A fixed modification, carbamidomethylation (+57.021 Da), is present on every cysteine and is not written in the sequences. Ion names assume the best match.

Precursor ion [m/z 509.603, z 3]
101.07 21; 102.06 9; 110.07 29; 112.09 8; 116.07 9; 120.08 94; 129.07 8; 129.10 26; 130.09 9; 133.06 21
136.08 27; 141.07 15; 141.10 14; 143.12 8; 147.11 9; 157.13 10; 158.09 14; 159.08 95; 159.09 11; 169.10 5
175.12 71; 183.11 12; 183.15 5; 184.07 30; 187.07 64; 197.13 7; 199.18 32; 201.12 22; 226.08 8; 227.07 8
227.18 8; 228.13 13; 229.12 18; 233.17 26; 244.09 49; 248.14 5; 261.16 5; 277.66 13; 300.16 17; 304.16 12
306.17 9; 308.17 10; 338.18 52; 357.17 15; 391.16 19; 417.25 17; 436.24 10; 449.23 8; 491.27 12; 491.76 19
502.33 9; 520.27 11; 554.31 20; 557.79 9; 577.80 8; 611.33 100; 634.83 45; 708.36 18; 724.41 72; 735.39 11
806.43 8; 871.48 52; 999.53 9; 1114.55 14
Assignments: 175.12 [y1], 304.16 [y2], 417.25 [y3], 554.31 [y4], 277.66 [y4^2], 611.33 [y5], 306.17 [y5^2], 724.41 [y6], 871.48 [y7], 436.24 [y7^2], 999.53 [y8], 557.79 [y9^2], 187.07 [b2], 300.16 [b3], 158.09 [y1-NH3], 491.27 [y8-H2O^2], 491.76 [y8-NH3^2], 159.08 [a2], 199.18 [int(LL-CO)], 201.12 [int(LD-CO)], 227.18 [int(LL)], 229.12 [int(LD)], 233.17 [int(FL-CO)], 244.09 [int(DQ)], 261.16 [int(FL)], 308.17 [int(LGH)], 357.17 [int(LDQ)], 391.16 [int(DQF)], 101.07 [imm. Q], 102.06 [imm. E], 110.07 [imm. H], 112.09 [imm. R-NH3], 120.08 [imm. F]
Ranked matches:
* DALLDQFLGHLER	confident, 99%
PTMs: none | Molecular formula: C68H107N19O21 | Monoisotopic mass: 1525.7889 Da | Explained intensity: 69% | Bond coverage: 11 of 12 | Source protein: non-specific serine/threonine protein kinase (stk-34, Q7S622) | Precursor neutral mass: 1525.787 Da

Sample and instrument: The sample material stems from Neurospora crassa. Sample conditions: strain: FGSC 2489; genotype: wild type; medium: Vogel's salts, pre-grown on 2% sucrose; treatment: D-galacturonic acid + L-rhamnose; dose: 1 mM each; time: 2 minute. Proteolytic enzyme: trypsin. Tandem mass spectra were obtained on Q Exactive.